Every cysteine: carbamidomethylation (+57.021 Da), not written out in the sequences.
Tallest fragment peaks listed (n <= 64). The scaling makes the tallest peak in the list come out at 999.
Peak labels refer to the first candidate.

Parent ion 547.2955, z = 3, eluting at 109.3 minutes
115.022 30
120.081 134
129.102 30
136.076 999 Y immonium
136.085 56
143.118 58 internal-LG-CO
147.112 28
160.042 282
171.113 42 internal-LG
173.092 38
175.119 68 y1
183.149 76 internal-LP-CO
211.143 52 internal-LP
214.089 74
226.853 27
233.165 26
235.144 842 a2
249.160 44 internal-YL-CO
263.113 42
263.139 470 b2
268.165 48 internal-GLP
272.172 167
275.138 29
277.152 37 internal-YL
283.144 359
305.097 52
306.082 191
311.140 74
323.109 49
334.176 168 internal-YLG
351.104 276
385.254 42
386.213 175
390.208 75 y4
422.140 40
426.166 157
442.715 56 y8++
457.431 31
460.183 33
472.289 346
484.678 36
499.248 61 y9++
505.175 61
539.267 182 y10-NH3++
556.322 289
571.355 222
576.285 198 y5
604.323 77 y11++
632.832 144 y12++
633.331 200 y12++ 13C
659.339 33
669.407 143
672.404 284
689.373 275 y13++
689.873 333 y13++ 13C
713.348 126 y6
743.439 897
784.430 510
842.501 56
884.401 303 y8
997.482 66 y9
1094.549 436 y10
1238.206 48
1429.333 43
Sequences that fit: {"VYLGLPLGNHWSGAR": "very strong, 99%"}
Mods: none | Molecular formula: C76H114N22O19 | Matched intensity: 50% | Backbone bonds with an ion: 10 of 14 | Source protein: Extracellular matrix organizing protein FRAS1 (FRAS1, Q86XX4) | Position in protein: 3004-3018 | Measured neutral mass: 1638.865 Da

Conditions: The sample was taken from Homo sapiens. Sample conditions: strain: OVCAR433; material: exosomes from cell culture; health: epithelial ovarian cancer; method: Q Exactive LC-MS/MS. Digestion was done with trypsin. Dissociation method: HCD.